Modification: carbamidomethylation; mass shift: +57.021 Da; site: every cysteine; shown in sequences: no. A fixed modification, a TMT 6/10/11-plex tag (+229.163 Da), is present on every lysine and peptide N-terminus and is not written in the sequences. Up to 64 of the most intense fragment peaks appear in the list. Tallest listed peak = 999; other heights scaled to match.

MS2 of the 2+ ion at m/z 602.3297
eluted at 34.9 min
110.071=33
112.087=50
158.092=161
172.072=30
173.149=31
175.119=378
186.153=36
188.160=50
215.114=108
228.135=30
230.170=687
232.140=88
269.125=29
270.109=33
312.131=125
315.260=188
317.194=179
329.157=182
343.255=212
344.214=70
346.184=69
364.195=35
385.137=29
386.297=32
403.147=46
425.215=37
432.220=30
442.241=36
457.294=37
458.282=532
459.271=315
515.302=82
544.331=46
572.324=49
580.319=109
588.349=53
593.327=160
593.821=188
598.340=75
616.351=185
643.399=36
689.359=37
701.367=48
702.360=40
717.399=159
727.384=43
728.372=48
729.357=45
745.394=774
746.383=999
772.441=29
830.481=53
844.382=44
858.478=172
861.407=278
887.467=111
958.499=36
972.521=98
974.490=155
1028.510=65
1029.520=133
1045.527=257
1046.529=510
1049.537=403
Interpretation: LDGTEINGR 0.99
Calculated monoisotopic mass: 1202.6458 Da; Error: -0.8 ppm; Bonds covered: 8 of 8; Neutral mass: 1202.645 Da; Order taken from the database: none
Marked peaks: 175.119 = y1 | 232.140 = y2 | 346.184 = y3 | 459.271 = y4 | 689.359 = y6 | 746.383 = y7 | 861.407 = y8 | 343.255 = b1 | 458.282 = b2 | 515.302 = b3 | 616.351 = b4 | 745.394 = b5 | 858.478 = b6 | 972.521 = b7 | 158.092 = y1-NH3 | 215.114 = y2-NH3 | 329.157 = y3-NH3 | 442.241 = y4-NH3 | 728.372 = y7-H2O | 729.357 = y7-NH3 | 844.382 = y8-NH3 | 598.340 = b4-H2O | 727.384 = b5-H2O | 315.260 = a1 | 717.399 = a5 | 830.481 = a6 | 593.327 = p-H2O²⁺ | 593.821 = p-NH3²⁺ | 172.072 = int NG | 228.135 = int IN | 403.147 = int DGTE | 112.087 = R-NH3 immonium | 230.170 = tag ion

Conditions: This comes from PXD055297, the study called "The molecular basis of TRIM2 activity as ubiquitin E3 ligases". Species in the dataset: Homo sapiens and Mus musculus. Experimental condition: method: TMT isobaric labelling, high pH reversed-phase fractionation, nanoLC-MS/MS DDA; fraction: fraction 7. The protein sample was treated with trypsin for digestion. Fragmentation technique: HCD.